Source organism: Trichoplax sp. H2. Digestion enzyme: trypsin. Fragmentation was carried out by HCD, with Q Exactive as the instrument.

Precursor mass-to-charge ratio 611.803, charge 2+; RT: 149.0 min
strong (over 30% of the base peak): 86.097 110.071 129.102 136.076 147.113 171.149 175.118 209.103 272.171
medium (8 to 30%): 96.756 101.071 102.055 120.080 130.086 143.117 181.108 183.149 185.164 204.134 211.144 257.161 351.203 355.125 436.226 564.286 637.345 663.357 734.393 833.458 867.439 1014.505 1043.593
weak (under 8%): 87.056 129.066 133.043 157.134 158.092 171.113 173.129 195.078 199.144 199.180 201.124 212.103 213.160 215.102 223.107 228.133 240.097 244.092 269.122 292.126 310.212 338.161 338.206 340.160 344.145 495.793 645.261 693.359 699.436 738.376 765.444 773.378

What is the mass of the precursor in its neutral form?
The calculation (m/z − 1.00728) × 2 returns 1221.591 Da.

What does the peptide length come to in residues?
The peptide is 11 residues long.

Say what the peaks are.
147.113 = y1, 204.134 = y2, 351.203 = y3, 867.439 = y8, 1014.505 = y9, 209.103 = b2, 129.102 = y1-H2O, 130.086 = y1-NH3, 338.161 = b3-H2O, 181.108 = a2, 86.097 = imm. L/I, 110.071 = imm. H, 120.080 = imm. F, 133.043 = imm. C(cam)

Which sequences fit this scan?
HAFGSVC[Carbamidomethyl]IFGK
Assignment confidence: very high, 99%
Likely interfering peptide: QENYQKPLVAVQFNR, 3+, precursor 611.99. Ions: 175.118 = y1, 564.286 = y4, 663.357 = y5, 734.393 = y6, 833.458 = y7, 1043.593 = y9